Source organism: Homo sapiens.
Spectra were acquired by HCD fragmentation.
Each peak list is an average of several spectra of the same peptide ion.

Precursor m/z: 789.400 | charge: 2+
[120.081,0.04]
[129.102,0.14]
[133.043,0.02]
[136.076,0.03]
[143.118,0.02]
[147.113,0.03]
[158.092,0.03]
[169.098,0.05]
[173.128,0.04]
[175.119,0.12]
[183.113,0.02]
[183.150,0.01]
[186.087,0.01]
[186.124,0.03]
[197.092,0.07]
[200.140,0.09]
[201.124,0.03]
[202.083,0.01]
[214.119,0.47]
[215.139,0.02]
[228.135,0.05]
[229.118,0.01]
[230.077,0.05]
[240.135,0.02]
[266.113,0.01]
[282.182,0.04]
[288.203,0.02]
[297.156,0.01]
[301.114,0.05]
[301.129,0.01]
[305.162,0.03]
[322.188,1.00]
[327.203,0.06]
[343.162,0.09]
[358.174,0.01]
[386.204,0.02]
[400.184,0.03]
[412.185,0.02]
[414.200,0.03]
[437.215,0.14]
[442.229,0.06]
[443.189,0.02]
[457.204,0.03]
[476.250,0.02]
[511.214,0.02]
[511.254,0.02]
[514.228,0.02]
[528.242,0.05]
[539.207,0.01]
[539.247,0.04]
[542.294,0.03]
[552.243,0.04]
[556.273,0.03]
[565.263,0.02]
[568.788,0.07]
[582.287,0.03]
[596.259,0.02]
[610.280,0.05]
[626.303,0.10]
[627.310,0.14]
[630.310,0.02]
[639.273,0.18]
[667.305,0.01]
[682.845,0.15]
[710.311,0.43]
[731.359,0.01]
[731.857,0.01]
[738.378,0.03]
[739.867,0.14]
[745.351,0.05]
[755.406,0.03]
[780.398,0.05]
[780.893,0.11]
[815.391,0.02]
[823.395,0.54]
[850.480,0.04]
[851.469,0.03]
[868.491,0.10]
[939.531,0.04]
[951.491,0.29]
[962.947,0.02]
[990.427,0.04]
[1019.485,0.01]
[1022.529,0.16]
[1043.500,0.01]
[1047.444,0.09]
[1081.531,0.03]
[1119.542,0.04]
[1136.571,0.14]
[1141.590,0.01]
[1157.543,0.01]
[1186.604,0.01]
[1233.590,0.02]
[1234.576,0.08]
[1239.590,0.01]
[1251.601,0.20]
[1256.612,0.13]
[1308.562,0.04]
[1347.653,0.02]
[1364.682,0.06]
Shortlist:
1) VNIDNAKLASDDFR (99%)
Modified residues: none
Theoretical neutral mass: 1576.7845 Da
Share of listed intensity explained: 83%
Organism: Homo sapiens
Order not fixed by the main ion series: none
Explained peaks:
120.081  immonium F
158.092  y1-NH3
175.119  y1
186.087  internal NA
186.124  a2
197.092  b2-NH3
200.140  internal AK
201.124  internal ID-CO
202.083  internal DN-CO
214.119  b2
228.135  internal NI
229.118  internal ID
230.077  internal DN
301.114  internal DNA
305.162  y2-NH3
322.188  y2
327.203  b3
343.162  internal NID
414.200  internal IDNA
437.215  y3
442.229  b4
457.204  internal NIDN
476.250  y8 2+
539.247  b5-NH3
552.243  y4
556.273  b5
568.788  y10 2+
610.280  b6-NH3
626.303  y11 2+
627.310  b6
639.273  y5
682.845  y12 2+
710.311  y6
731.359  y13-NH3 2+
731.857  y13-NH3 2+ iso1
738.378  b7-NH3
739.867  y13 2+
755.406  b7
780.398  prec-H2O 2+
780.893  prec-NH3 2+
823.395  y7
850.480  b8-H2O
851.469  b8-NH3
868.491  b8
939.531  b9
951.491  y8
1022.529  y9
1119.542  y10-NH3
1136.571  y10
1141.590  b11
1233.590  y11-H2O
1234.576  y11-NH3
1239.590  b12-NH3
1251.601  y11
1256.612  b12
1347.653  y12-NH3
1364.682  y12